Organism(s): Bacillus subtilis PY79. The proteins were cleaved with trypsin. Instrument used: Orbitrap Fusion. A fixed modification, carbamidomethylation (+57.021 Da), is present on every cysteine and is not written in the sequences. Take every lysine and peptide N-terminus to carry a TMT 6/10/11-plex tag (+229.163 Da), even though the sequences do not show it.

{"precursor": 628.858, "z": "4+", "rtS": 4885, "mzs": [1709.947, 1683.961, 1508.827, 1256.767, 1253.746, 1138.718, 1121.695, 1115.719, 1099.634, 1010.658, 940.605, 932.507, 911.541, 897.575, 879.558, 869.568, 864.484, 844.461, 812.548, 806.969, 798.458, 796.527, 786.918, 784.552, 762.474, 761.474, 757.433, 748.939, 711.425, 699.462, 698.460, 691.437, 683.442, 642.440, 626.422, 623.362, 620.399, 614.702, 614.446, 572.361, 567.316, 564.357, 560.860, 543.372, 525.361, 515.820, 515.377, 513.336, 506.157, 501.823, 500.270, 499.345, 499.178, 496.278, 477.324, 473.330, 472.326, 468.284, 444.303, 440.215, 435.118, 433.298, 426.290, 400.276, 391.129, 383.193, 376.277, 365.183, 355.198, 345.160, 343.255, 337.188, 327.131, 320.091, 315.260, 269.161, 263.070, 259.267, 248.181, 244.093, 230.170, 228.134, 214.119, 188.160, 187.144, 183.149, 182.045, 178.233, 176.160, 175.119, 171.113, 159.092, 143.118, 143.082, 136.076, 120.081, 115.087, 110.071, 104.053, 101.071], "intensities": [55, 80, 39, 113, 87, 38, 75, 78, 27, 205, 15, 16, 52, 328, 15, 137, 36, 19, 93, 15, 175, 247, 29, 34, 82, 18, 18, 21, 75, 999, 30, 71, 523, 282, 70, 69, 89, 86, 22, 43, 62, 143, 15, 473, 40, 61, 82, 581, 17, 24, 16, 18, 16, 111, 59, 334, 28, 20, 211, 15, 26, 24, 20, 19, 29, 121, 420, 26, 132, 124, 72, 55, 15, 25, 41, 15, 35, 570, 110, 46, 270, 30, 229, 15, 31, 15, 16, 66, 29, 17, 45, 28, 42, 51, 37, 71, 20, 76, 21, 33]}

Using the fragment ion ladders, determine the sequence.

Precursor neutral mass is 2511.403 Da (m/z 628.858, charge state 4+).

With water plus a proton (19.018) as the starting point, the y ladder from the C-terminus reads:
y1 376.277: +357.259 = K(+229.16)
y2 513.336: +137.059 = H
y3 626.422: +113.086 = L/I
y4 683.442: +57.020 = G
y5 796.527: +113.085 = L/I
y6 897.575: +101.048 = T
y7 1010.658: +113.083 = L/I
y8 1138.718: +128.060 = Q
y9 1253.746: +115.028 = D
MH+ exceeds the last y ion by 1258.66, corresponding to a gap, left open

b ladder from the N-terminus, baseline proton = 1.007:
b1 343.255: +342.248 = L/I with the terminal +229.16
b2 444.303: +101.048 = T
b3 543.372: +99.069 = V
b4 642.440: +99.068 = V
b5 699.462: +57.022 = G
b6 812.548: +113.086 = L/I
b7 869.568: +57.020 = G
b8 940.605: +71.037 = A

b 940.605 plus y 1253.746 differs from the neutral mass plus two protons by 319.07 = a gap, left open

So far the sequence reads LTVVGLGA(319.07 Da)DQLTLGLHK, with masses in place of the unread parts. L stands for leucine or isoleucine, which have the same mass.

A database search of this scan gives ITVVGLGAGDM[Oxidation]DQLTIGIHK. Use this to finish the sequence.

- GDM[Oxidation]: calculated 319.084, observed 319.07
Total: 2511.414 Da calculated, 2511.403 Da from the precursor.

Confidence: secure
Identified fragments: imm(Q) at 101.07, imm(M) at 104.05, imm(H) at 110.07, int GL-CO at 143.12, int GL at 171.11, int GLG at 228.13, intact tag at 230.17, int DQ at 244.09, int DM[Oxidation] at 263.07, a1 at 315.26, int GDM[Oxidation] at 320.09, b1 at 343.26, y1 at 376.28, int M[Oxidation]DQ at 391.13, b2-H2O at 426.29, int GDM[Oxidation]D at 435.12, b2 at 444.30, int DM[Oxidation]DQ at 506.16, y2 at 513.34, a3 at 515.38, b3-H2O at 525.36, b3 at 543.37, y8-H2O^2+ at 560.86, a4 at 614.45, y3 at 626.42, b4 at 642.44, y4 at 683.44, b5 at 699.46, a6 at 784.55, y12^2+ at 786.92, y5 at 796.53, b6 at 812.55, b7 at 869.57, y6-H2O at 879.56, y6 at 897.58, b8 at 940.61, y7 at 1010.66, y8-NH3 at 1121.70, y8 at 1138.72, y9 at 1253.75, y12-CH4SO at 1508.83